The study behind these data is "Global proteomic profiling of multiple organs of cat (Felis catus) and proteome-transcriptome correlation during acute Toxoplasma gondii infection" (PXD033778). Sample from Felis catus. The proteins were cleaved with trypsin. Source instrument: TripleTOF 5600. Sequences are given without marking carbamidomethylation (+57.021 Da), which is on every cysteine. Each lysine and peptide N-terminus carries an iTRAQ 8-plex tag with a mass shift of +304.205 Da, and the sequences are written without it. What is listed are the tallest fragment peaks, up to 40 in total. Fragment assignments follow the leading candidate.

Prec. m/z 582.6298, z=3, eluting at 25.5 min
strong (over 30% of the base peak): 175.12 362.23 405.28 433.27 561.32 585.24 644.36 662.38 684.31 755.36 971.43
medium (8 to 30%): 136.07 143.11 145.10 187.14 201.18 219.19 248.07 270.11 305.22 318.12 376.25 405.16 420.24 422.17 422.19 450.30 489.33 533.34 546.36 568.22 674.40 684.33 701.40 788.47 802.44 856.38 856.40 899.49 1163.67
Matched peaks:
175.12,y1 +R
422.19,y3 +SC
585.24,y4 +Y
684.31,y5 +V
755.36,y6 +A
856.40,y7 +T
971.43,y8 +D
362.23,b1 +G
433.27,b2 +A
561.32,b3 +Q
662.38,b4 +T
318.12,y2-NH3
405.16,y3-NH3
568.22,y4-NH3
644.36,b4-H2O
405.28,a2
533.34,a3
248.07,internal SC
136.07,Imm-Y
305.22,intact tag
Leading candidate: GAQTLDTAVYSCR (confidence 0.99)
Molecular formula: C66[13C]7H120N21[15N]O25S | Calculated monoisotopic mass: 1744.8721 Da | Bonds covered: 11 of 12 | Species: Felis catus | Observed mass: 1744.868 Da | Order not shown by the fragments: S11-C12